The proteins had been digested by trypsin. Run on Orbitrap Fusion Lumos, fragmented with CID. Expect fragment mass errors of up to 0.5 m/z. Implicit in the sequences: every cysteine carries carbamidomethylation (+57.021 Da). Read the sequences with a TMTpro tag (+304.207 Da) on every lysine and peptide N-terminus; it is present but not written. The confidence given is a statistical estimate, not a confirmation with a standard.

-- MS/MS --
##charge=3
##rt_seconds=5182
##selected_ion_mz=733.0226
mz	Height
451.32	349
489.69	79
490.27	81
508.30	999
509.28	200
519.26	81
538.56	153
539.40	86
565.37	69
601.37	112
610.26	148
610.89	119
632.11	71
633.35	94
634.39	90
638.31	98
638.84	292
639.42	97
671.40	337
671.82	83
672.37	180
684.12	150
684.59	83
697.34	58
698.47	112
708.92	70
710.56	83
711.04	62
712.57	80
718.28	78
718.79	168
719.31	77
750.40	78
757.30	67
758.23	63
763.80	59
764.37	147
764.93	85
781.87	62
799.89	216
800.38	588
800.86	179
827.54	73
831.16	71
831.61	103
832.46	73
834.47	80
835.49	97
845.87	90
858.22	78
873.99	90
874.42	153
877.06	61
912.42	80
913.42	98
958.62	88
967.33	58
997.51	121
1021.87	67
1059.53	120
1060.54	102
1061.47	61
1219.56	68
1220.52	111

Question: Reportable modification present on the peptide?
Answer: No reportable modification.

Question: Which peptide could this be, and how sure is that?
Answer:
* TVEDYFCFCYGK - 99%

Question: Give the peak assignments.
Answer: {"y1": 451.32, "y2": 508.30, "y2+i": 509.28, "b7-H2O^2": 601.37, "b7^2": 610.26, "y3": 671.40, "b8^2": 684.12, "b9^2": 763.80, "b11^2": 873.99, "b5": 912.42, "b6": 1059.53, "b6+i": 1060.54, "b7": 1219.56}

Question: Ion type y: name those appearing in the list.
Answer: y1, y2 and y3.